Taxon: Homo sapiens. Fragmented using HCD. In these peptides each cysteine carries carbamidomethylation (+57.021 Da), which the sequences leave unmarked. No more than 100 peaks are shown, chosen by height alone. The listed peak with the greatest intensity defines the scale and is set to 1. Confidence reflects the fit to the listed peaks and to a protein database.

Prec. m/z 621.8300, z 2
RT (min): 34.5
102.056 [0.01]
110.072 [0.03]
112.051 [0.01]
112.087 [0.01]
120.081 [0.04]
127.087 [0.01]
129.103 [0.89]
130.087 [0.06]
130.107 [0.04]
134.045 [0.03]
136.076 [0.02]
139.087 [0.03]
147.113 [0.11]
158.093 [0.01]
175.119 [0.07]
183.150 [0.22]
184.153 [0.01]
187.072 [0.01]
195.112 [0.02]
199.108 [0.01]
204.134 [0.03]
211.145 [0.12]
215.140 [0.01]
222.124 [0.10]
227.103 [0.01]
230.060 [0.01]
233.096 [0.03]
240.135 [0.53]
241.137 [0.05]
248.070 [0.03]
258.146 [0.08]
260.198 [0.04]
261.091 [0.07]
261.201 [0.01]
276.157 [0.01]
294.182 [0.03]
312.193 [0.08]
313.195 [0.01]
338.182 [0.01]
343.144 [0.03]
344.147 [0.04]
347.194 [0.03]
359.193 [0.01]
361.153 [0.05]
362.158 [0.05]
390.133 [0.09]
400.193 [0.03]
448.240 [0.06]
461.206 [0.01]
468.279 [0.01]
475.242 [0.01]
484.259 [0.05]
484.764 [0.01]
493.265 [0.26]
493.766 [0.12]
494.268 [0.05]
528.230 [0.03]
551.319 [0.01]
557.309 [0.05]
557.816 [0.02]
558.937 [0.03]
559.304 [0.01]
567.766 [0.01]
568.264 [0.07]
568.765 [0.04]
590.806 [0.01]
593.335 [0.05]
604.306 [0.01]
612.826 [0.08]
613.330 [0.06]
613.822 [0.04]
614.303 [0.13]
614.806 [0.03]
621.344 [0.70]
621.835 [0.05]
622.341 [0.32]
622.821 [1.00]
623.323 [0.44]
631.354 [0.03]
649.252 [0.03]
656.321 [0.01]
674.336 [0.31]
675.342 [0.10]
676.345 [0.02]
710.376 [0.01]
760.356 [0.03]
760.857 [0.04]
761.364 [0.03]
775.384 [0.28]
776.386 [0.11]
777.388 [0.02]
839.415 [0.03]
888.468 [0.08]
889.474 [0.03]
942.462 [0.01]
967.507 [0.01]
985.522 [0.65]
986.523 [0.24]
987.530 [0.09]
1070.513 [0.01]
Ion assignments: 102.06 (a(1)) | 129.10 (y(1)-H2O) | 130.09 (y(1)-NH3) | 130.11 (y(1)-H2O 13C) | 147.11 (y(1)) | 183.15 (int PI-CO) | 184.15 (int PI-CO 13C) | 199.11 (int TP) | 211.15 (int PI) | 215.14 (int IT) | 227.10 (int PE) | 240.14 (b(2)-H2O) | 241.14 (b(2)-H2O 13C) | 258.15 (b(2)) | 276.16 (y(2)) | 294.18 (int PIT-H2O) | 312.19 (int PIT) | 313.20 (int PIT 13C) | 347.19 (y(3)) | 448.24 (y(4)) | 468.28 (b(4)) | 484.26 (b(9)++) | 484.76 (b(9)++ 13C) | 493.27 (y(9)++) | 493.77 (y(9)++ 13C) | 494.27 (y(9)++ 13C2) | 528.23 (int PETAE) | 551.32 (b(5)-H2O) | 557.31 (y(10)++) | 557.82 (y(10)++ 13C) | 612.83 (parent-H2O++) | 613.33 (parent-H2O++ 13C) | 621.84 (parent++) | 656.32 (y(6)-H2O) | 674.34 (y(6)) | 675.34 (y(6) 13C) | 676.35 (y(6) 13C2) | 775.38 (y(7)) | 776.39 (y(7) 13C) | 777.39 (y(7) 13C2) | 888.47 (y(8)) | 889.47 (y(8) 13C) | 967.51 (b(9)) | 985.52 (y(9)) | 986.52 (y(9) 13C) | 987.53 (y(9) 13C2)
Sequence: Q[Deamidated]KPITPETAEK - 0.99
Formula: C54H91N13O20
Monoisotopic mass: 1241.6503 Da
Precursor error: -3.9 ppm
Bond coverage: 9 of 10
Protein: Cell division control protein 42 homolog (CDC42, P60953)
Protein's organism: Homo sapiens
Measured neutral mass: 1241.645 Da
Residues the ladder does not order: P6-E7